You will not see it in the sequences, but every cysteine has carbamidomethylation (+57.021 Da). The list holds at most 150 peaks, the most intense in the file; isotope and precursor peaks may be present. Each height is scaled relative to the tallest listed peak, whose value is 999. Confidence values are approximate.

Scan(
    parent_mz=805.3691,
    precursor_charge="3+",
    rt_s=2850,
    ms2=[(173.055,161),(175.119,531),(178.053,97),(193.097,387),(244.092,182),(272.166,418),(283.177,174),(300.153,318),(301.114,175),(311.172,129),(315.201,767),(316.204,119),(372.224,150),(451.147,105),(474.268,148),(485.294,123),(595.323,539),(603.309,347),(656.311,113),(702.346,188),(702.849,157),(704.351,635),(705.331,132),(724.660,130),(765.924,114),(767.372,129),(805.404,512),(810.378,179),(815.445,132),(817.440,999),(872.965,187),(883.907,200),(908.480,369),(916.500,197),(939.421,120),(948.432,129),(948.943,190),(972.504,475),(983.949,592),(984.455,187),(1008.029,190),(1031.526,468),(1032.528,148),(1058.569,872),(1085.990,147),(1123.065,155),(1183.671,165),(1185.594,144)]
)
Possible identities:
1) DGAGFAEFTDHDYAAFVDGRPR, probability 0.90
Formula: C107H148N30O35
Theoretical neutral mass: 2413.0723 Da
Mass error: +5.4 ppm
Share of listed intensity explained: 26%
Protein's organism: Amycolatopsis mediterranei
Measured neutral mass: 2413.085 Da
Matched peaks: 173.055 b2, 175.119 y1, 244.092 b3, 272.166 y2, 301.114 b4, 485.294 y4, 702.346 y12^2+, 702.849 y12^2+ 13C, 810.378 y14^2+, 883.907 y15^2+, 939.421 y16-H2O^2+, 948.432 y16^2+, 983.949 y17^2+, 984.455 y17^2+ 13C, 1085.990 y19^2+
Another precursor seems to contribute: GYDDQDVLTELADR (2+), giving 451.147 b4, 474.268 y4, 603.309 y5, 704.351 y6, 817.440 y7, 1031.526 y9

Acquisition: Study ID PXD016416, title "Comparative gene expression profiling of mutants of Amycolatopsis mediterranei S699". Organism of origin: Amycolatopsis mediterranei S699. Sample details: material: cells. Enzymatic digestion was performed using trypsin. Spectrometer: Q Exactive.